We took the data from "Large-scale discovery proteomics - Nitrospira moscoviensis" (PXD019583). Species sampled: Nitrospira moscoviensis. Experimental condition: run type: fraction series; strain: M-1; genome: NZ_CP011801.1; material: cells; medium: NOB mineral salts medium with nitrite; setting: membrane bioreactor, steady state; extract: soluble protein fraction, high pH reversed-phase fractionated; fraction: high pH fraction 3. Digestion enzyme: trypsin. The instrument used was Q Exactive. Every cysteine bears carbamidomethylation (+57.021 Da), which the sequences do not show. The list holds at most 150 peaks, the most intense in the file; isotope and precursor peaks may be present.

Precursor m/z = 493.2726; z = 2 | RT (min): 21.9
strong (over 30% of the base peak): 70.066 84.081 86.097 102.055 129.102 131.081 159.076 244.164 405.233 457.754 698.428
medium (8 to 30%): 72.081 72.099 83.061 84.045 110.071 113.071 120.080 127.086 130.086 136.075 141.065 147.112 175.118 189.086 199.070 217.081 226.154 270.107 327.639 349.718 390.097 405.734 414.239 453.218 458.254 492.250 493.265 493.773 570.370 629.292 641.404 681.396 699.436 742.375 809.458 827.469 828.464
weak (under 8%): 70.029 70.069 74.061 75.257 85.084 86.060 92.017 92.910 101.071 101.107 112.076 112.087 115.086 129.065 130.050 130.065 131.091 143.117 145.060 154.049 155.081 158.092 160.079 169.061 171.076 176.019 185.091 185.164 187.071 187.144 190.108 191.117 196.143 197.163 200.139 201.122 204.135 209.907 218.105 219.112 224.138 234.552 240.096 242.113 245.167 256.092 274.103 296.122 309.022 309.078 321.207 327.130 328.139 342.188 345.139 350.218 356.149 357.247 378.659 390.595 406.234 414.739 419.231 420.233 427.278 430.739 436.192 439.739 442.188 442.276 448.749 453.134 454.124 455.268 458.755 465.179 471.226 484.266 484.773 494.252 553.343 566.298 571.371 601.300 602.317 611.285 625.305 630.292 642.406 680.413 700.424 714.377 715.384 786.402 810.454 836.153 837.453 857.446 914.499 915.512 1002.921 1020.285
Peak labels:
147.112 → y1 +K
244.164 → y2 +P
357.247 → y3 +L
570.370 → y5 +GR
641.404 → y6 +A
321.207 → y6²⁺
698.428 → y7 +G
349.718 → y7²⁺
827.469 → y8 +E
414.239 → y8²⁺
914.499 → y9 +S
457.754 → y9²⁺
159.076 → b2 +AS
345.139 → b4 +EG
629.292 → b7 +AGR
742.375 → b8 +L
129.102 → y1-H2O
130.086 → y1-NH3
226.154 → y2-H2O
553.343 → y5-NH3
681.396 → y7-NH3
809.458 → y8-H2O
405.233 → y8-H2O²⁺
448.749 → y9-H2O²⁺
141.065 → b2-H2O
270.107 → b3-H2O
327.130 → b4-H2O
611.285 → b7-H2O
131.081 → a2
601.300 → a7
484.266 → precursor-H2O²⁺
101.071 → internal-GA-CO
129.065 → internal-GA
169.061 → internal-EG-H2O
187.071 → internal-EG
189.086 → internal-SE-CO
199.070 → internal-SE-H2O
217.081 → internal-SE
256.092 → internal-SEG-H2O
274.103 → internal-SEG
342.188 → internal-GAGR
70.066 → imm P
84.045 → imm E-H2O
84.081 → imm K-NH3
86.097 → imm L/I
101.107 → imm K
102.055 → imm E
112.087 → imm R-NH3
85.084 → imm K-NH3 13C
131.091 → y1-NH3 13C
160.079 → b2 13C
245.167 → y2 13C
350.218 → y7²⁺ 13C
405.734 → y8-H2O²⁺ 13C
406.234 → y8-H2O²⁺ 13C2
414.739 → y8²⁺ 13C
458.254 → y9²⁺ 13C
458.755 → y9²⁺ 13C2
571.371 → y5 13C
630.292 → b7 13C
642.406 → y6 13C
699.436 → y7 13C
810.454 → y8-H2O 13C
Top hit: ASEGAGRLPK (confident)
Mods: none
Calculated monoisotopic mass: 984.5352 Da
Error: -4.7 ppm
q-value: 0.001
From protein: Uncharacterized protein (NITMOv2_0568, A0A0K2G824)
Position in protein: 88-97
Protein's organism: Nitrospira moscoviensis
Precursor neutral mass: 984.531 Da
Stretches of unproven order: G6-R7